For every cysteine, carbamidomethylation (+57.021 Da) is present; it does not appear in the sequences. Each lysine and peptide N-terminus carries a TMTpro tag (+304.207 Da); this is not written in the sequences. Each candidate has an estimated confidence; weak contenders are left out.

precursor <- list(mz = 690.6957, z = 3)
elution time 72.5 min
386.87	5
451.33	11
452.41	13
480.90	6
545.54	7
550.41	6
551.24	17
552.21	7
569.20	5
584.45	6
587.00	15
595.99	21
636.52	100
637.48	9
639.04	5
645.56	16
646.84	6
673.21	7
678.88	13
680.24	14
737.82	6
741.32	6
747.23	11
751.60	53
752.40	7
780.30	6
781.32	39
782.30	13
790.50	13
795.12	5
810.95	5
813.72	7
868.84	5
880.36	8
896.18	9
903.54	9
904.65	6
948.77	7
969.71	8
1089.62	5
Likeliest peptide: LLTSAIGETVTECESR - good, 90%
Mods: only the fixed ones
Elemental formula: C80[13C]7H149N21[15N]2O32S
Monoisotopic mass: 2069.0635 Da
Matched intensity: 72%
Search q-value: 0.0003
Protein: Nesprin-1 (SYNE1, Q8NF91)
Location: 4867-4882
Organism: Homo sapiens
Neutral mass: 2069.065 Da
Ion assignments:
452.41: b6(2+)
545.54: b8(2+)
551.24: y4
552.21: y4 M+1
584.45: y10(2+)
587.00: b9-H2O(2+)
595.99: b9(2+)
636.52: b10-H2O(2+)
645.56: b10(2+)
680.24: y5
751.60: b12-H2O(2+)
781.32: y6
782.30: y6 M+1
790.50: b5
880.36: y7
896.18: b14-H2O(2+)
903.54: b6
904.65: b6 M+1
1089.62: b8

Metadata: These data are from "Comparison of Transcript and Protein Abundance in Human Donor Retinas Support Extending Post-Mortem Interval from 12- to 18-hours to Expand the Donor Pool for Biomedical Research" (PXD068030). The sample material stems from Homo sapiens. The sample: material: retina (macular punch inferior to fovea); mixed in multiplex: post-mortem interval 12 h and 18 h, 7 donors; fraction: high pH fraction 23% acetonitrile. Cleaved with trypsin. Peptides were fragmented with CID and the spectra were recorded on Orbitrap Eclipse. Low-resolution MS/MS; allow 0.5 m/z on fragment masses.